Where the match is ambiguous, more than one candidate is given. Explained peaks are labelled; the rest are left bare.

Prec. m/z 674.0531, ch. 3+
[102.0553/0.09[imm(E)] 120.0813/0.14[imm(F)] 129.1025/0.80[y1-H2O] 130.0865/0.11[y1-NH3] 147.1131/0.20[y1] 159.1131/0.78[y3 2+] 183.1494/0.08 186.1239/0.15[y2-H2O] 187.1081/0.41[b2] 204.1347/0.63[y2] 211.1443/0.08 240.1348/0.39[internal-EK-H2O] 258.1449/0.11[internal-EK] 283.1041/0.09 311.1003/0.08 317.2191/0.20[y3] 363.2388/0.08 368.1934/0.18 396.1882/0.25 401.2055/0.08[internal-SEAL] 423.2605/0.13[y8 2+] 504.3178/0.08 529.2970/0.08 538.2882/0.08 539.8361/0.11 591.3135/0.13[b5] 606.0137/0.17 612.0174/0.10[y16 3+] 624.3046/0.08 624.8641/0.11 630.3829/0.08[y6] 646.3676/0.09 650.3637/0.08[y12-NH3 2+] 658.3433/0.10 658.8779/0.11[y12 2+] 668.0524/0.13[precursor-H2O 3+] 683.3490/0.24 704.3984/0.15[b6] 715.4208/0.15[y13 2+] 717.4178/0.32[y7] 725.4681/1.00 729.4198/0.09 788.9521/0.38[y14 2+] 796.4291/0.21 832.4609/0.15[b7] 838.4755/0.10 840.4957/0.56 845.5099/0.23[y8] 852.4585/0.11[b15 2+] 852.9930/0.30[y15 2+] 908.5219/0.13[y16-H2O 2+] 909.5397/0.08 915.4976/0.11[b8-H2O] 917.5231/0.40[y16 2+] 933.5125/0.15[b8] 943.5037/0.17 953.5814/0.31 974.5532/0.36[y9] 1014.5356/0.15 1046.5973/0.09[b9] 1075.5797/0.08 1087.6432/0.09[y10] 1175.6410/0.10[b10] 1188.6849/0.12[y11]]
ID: SVEKFIQTIEKSEALIGK
Posterior probability: 99%
Mods: none
Elemental formula: C91H154N22O29
Precursor mass error: +6.1 ppm
Share of listed intensity explained: 63%
Cleavages seen: 14 of 17
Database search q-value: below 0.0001
Protein: DUF2193 domain-containing protein (MMP0961, Q6LYM9)
Taxon: Methanococcus maripaludis
Precursor neutral mass: 2019.137 Da

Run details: Species listed for the study: Nitratidesulfovibrio vulgaris str. Hildenborough and Methanococcus maripaludis S2. Sample details: treatment: monoculture; material: whole cells; medium: CCMA medium, anaerobic, 37 °C; time: stationary phase. Proteolytic enzyme: trypsin. For these measurements the instrument was Orbitrap Exploris 480 and fragmentation was done by HCD.